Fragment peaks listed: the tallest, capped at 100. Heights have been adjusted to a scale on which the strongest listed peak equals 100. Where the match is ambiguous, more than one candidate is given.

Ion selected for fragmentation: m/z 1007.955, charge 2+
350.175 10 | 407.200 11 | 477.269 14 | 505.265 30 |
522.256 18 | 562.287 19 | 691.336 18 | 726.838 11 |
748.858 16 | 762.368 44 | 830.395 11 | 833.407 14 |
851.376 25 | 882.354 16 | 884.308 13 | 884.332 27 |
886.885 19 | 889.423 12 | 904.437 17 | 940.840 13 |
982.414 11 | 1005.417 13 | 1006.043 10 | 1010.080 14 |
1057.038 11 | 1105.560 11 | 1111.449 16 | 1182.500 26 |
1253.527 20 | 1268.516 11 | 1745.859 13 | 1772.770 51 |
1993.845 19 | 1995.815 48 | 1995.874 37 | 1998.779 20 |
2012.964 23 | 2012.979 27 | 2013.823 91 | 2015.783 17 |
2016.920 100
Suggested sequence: LEYVGEAAANLDGGYDDDK, very likely, 90%
Theoretical neutral mass: 2013.8803 Da; Intensity explained: 33%; Neutral mass: 2013.895 Da; Order taken from the database: L1-E2, Y3-V4, N10-L11, D12-K19
Fragment annotation:
477.269 a4
505.265 b4
562.287 b5
691.336 b6
762.368 b7
833.407 b8
884.332 y8
886.885 y17^2+
904.437 b9
1111.449 y10
1182.500 y11
1253.527 y12
1772.770 y17

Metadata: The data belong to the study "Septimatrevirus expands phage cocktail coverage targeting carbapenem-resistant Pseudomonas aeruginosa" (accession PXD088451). enzyme=trypsin. Instrument for these spectra: timsTOF HT.